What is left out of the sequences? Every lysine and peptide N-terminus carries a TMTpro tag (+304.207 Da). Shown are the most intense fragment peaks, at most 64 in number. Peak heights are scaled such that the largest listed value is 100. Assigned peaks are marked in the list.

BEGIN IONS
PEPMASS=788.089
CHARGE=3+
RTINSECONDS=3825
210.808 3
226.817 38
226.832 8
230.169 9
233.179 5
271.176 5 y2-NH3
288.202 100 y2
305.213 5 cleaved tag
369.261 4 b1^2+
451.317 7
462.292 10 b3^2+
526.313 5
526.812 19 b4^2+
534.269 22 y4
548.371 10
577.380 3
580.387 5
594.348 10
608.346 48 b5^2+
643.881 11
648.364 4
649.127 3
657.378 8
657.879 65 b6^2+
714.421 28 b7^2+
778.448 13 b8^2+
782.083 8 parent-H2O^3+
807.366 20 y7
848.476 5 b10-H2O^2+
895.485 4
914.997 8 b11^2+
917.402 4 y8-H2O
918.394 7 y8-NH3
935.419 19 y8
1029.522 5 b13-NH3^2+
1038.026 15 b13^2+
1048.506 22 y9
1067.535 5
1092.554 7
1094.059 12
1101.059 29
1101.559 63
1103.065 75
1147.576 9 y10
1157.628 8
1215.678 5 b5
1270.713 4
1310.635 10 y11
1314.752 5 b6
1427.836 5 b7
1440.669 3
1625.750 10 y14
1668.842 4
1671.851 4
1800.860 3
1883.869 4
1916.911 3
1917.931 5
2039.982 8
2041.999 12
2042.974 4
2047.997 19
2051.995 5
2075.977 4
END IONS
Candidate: KGEEYVIQGTDMDLR
Confidence: 0.99
Calculated monoisotopic mass: 2361.2495 Da
Explained intensity: 54%
Cleavages seen: 9 of 14
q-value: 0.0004
Source protein: DNA recombination protein rmuC (Bd0545, Q6MQC9)
Observed mass: 2361.245 Da
Order not shown by the fragments: G2-E3, G9-D11, M12-D13, L14-R15

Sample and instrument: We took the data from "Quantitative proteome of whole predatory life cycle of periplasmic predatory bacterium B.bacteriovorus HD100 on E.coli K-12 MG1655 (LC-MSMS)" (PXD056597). The sample is from Bdellovibrio bacteriovorus HD100. The protease used was trypsin. The instrument was Orbitrap Fusion Lumos.